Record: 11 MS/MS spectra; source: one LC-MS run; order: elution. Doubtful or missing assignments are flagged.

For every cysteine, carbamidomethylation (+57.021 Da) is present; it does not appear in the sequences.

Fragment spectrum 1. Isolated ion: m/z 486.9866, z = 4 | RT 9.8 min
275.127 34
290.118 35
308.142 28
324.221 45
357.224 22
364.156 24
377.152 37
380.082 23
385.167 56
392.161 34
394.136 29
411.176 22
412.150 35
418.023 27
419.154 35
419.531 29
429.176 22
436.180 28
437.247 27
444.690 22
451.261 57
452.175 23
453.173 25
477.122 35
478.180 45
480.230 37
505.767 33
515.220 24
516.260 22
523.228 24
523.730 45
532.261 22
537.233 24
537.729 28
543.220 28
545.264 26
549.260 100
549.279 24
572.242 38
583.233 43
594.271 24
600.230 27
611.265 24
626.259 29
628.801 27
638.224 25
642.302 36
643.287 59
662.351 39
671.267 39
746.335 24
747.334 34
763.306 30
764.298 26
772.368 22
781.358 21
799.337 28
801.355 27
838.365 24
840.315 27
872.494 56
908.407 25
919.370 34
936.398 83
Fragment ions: y2-NH3+ at 290.118 | b3-H2O+ at 411.176 | y3-NH3+ at 419.154 | y3+ at 436.180 | b8++ at 537.233 | b4+ at 543.220 | y4+ at 549.279 | b10++ at 642.302 | y5+ at 662.351 | b6+ at 799.337 | y7+ at 872.494 | a7+ at 908.407 | b7-NH3+ at 919.370 | b7+ at 936.398
Candidate peptides:
* HQYNQQHHPLLLECK: 0.85
* none of these: 0.15
Elemental formula: C85H129N27O24S | Calculated monoisotopic mass: 1943.9424 Da | Mass error: -12.9 ppm | Matched intensity: 24% | Cleavages seen: 7 of 14 | Order not shown by the fragments: H1-N4, P9-L10, E13-K15

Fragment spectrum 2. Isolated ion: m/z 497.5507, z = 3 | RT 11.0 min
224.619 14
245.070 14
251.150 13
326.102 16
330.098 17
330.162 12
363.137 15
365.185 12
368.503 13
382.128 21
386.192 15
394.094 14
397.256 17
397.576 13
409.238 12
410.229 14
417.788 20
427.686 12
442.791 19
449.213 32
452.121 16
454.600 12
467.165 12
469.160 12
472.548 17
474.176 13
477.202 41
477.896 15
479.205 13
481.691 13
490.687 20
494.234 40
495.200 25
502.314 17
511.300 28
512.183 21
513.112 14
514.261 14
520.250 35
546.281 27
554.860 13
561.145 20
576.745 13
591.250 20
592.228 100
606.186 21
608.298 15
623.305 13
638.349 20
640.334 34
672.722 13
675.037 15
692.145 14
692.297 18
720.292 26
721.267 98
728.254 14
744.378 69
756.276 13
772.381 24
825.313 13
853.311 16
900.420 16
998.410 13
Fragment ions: no ion series assigned
Candidate peptides: unidentified

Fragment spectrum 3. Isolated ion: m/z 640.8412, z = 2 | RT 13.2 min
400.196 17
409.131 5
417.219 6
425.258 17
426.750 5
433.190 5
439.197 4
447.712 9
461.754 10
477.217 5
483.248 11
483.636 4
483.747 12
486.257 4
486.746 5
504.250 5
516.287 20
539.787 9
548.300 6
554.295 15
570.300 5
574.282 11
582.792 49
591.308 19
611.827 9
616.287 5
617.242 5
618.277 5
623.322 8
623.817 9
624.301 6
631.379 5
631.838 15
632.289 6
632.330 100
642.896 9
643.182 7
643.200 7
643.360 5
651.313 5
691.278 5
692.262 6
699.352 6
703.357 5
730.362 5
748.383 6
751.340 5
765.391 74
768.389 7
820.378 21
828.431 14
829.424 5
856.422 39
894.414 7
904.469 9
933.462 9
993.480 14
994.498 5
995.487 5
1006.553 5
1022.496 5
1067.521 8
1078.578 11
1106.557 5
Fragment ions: int PYR at 417.219 | y3+ at 425.258 | b4+ at 516.287 | y4+ at 554.295 | y9-NH3++ at 582.792 | y9++ at 591.308 | parent-H2O++ at 631.838 | parent-NH3++ at 632.330 | y5-NH3+ at 651.313 | y6+ at 765.391 | a7+ at 828.431 | b7+ at 856.422 | y7-NH3+ at 904.469 | b8+ at 993.480 | y8-NH3+ at 1067.521 | b9+ at 1106.557
Candidate peptides:
* VPYRPNEHLR: 0.99
Elemental formula: C57H89N19O15 | Calculated monoisotopic mass: 1279.6786 Da | Mass error: -8.4 ppm | Matched intensity: 55% | Cleavages seen: 6 of 9 | Order not shown by the fragments: P2-R4, P5-N6

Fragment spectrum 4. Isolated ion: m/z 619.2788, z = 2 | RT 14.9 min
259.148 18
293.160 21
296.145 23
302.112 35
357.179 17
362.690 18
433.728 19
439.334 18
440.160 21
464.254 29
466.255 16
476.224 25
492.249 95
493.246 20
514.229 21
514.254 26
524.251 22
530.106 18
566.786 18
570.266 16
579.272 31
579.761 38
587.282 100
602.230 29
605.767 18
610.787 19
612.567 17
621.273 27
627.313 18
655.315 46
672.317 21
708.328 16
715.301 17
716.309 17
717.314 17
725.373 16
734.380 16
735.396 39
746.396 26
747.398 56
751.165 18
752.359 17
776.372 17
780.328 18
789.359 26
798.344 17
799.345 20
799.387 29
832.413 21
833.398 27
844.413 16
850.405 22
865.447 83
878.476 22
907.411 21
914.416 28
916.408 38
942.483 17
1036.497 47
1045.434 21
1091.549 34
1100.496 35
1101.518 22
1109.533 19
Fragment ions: a2+ at 296.145 | b4+ at 602.230 | b6-H2O+ at 798.344 | y6+ at 799.387 | y7+ at 914.416 | y8+ at 1100.496
Candidate peptides:
* HWDYLTQM(ox)K: 0.40
* none of these: 0.60

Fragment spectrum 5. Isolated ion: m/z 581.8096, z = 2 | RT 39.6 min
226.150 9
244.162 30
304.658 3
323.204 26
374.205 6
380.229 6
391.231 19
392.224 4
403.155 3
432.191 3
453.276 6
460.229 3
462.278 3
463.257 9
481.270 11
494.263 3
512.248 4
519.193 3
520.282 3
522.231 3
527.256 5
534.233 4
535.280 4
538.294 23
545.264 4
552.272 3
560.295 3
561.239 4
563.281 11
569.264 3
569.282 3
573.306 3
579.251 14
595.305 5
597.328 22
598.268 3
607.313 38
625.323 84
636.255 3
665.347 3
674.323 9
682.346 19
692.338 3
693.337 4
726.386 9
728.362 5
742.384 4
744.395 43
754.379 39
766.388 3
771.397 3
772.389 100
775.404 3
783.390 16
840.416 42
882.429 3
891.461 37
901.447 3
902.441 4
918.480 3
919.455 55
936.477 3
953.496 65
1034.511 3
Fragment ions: no ion series assigned
Candidate peptides: no peptide assigned

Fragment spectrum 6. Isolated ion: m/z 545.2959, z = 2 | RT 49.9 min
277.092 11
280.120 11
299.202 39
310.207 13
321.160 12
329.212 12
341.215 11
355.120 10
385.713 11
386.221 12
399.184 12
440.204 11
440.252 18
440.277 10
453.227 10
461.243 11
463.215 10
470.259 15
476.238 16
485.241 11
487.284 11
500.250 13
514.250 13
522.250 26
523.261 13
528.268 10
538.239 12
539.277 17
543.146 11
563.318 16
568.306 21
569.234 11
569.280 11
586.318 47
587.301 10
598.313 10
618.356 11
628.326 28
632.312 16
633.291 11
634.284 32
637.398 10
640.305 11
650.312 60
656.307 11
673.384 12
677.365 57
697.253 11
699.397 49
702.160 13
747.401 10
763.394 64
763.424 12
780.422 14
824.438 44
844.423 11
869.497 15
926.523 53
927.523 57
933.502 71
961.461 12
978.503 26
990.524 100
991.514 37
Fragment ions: int GGLL at 341.215 | b5+ at 440.277 | int LQEV at 470.259 | y4+ at 522.250 | y5-CH4SO+ at 586.318 | y5-H2O+ at 632.312 | y5-NH3+ at 633.291 | y5+ at 650.312 | y6-CH4SO+ at 699.397 | y6+ at 763.394 | y8-CH4SO+ at 869.497 | y9-CH4SO+ at 926.523 | y9-CH4SO+ 13C at 927.523 | y8+ at 933.502 | y9+ at 990.524
Candidate peptides:
* VGGLLQEVM(ox)K: 0.99
Elemental formula: C47H84N12O15S | Calculated monoisotopic mass: 1088.5900 Da | Mass error: -11.7 ppm | Matched intensity: 44% | Cleavages seen: 5 of 9 | Order not shown by the fragments: G3-L4, E7-K10

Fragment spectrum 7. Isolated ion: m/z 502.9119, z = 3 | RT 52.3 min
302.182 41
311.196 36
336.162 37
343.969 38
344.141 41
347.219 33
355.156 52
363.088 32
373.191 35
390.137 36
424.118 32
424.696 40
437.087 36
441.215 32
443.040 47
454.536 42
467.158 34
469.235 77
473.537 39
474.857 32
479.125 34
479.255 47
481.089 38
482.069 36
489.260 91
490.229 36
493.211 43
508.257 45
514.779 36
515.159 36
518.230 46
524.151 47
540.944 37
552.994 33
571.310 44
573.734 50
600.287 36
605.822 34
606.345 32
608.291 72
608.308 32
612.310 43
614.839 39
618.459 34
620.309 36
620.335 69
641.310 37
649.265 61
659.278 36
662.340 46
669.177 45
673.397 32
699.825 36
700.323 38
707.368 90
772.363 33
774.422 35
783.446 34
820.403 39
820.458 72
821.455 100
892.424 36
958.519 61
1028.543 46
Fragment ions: b6++ at 344.141 | y3+ at 347.219 | b8-H2O++ at 441.215 | y8++ at 479.255 | y4-NH3+ at 490.229 | y9++ at 514.779 | y10++ at 571.310 | y11-H2O++ at 605.822 | y5+ at 608.308 | y11++ at 614.839 | y6+ at 707.368 | y7+ at 820.458 | y9+ at 1028.543
Candidate peptides:
* T(ph)PSLAHLVTCLSK: 0.75
* TPS(ph)LAHLVTCLSK: 0.20
The site of the modification is ambiguous.

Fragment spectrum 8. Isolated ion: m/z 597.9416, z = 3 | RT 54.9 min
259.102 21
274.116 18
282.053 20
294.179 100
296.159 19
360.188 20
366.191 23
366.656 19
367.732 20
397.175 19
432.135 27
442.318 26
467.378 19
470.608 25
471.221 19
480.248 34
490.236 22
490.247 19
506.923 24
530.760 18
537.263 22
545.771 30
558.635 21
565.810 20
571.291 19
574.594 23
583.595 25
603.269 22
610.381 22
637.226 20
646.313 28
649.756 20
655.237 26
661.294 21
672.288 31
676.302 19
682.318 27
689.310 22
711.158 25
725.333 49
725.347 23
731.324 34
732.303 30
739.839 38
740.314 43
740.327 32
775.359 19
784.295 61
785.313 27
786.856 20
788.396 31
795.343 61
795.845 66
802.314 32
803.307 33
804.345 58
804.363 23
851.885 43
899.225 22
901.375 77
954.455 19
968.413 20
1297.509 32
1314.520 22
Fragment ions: no ion series assigned
Candidate peptides: not identified

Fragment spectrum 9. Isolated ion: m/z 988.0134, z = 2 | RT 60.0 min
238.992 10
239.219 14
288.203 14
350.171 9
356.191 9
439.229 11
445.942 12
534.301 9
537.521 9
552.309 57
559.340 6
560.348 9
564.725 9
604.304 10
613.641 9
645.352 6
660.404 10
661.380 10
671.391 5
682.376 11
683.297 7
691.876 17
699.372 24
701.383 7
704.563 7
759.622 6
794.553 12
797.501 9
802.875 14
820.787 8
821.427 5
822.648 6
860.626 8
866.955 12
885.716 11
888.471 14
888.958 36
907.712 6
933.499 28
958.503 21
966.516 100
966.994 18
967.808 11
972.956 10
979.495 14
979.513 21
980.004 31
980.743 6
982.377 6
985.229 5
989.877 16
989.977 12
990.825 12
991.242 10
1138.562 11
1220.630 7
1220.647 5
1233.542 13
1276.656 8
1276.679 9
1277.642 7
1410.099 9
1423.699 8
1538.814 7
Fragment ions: y2+ at 288.203 | b4+ at 439.229 | b5-H2O+ at 534.301 | b5+ at 552.309 | y6+ at 660.404 | a6+ at 671.391 | b6+ at 699.372 | parent-NH3++ at 979.513 | y11+ at 1276.679
Candidate peptides:
* SLHTLFGDK(carb)LCTVATLR: 0.35
* none of these: 0.65

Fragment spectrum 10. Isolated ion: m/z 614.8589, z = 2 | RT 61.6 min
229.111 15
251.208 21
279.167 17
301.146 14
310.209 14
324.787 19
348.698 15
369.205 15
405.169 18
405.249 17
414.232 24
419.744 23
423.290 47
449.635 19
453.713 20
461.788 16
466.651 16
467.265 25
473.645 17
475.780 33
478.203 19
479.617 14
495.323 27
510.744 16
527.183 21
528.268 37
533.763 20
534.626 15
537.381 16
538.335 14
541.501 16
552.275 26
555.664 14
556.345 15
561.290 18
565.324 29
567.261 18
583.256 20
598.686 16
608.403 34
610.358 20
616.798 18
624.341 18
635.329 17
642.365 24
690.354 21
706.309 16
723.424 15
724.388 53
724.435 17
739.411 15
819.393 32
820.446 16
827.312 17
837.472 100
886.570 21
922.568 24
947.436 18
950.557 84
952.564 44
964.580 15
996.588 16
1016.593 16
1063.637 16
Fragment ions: y2+ at 279.167 | int DGK at 301.146 | int PVI at 310.209 | int PVIL at 423.290 | b9-NH3++ at 467.265 | b9++ at 475.780 | b5+ at 528.268 | y10++ at 565.324 | b7+ at 724.388 | b8-NH3+ at 820.446 | b8+ at 837.472 | y8+ at 886.570 | b9+ at 950.557 | b10+ at 1063.637
Candidate peptides:
* VQDGKPVILLF: 0.98
Elemental formula: C59H97N13O15 | Calculated monoisotopic mass: 1227.7227 Da | Mass error: -15.8 ppm | Matched intensity: 35% | Cleavages seen: 7 of 10 | Order not shown by the fragments: Q2-D3, G4-K5, P6-V7

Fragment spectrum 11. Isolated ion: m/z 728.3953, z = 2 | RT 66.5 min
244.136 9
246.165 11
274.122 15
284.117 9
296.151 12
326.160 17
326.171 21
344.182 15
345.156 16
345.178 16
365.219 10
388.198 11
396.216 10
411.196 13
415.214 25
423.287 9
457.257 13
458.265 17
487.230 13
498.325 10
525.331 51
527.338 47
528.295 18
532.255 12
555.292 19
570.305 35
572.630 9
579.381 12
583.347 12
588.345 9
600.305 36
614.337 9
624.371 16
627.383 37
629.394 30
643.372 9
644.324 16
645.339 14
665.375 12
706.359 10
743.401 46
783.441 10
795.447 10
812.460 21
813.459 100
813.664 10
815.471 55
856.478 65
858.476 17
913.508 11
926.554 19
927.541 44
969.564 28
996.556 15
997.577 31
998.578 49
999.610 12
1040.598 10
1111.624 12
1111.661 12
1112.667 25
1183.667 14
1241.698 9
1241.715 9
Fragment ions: b2+ at 274.122 | int LT(-h2o)E at 326.171 | b3+ at 345.156 | b5+ at 487.230 | b6+ at 600.305 | y6+ at 644.324 | y7+ at 743.401 | b8+ at 812.460 | y8+ at 856.478 | y9+ at 969.564 | y10+ at 1040.598 | y11+ at 1111.624
Candidate peptides:
* CLAAALIVLT(-h2o)ESGR: 0.35
* CLAAALIVLTES(-h2o)GR: 0.30
* CLAAALIVLTE(-h2o)SGR: 0.20
The site of the modification is ambiguous.

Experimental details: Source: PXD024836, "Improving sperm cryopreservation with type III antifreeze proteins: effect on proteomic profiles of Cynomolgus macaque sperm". Sample conditions: organism: Macaca fascicularis; material: sperm. The peptides come from proteins digested with trypsin. Instrument = timsTOF Pro.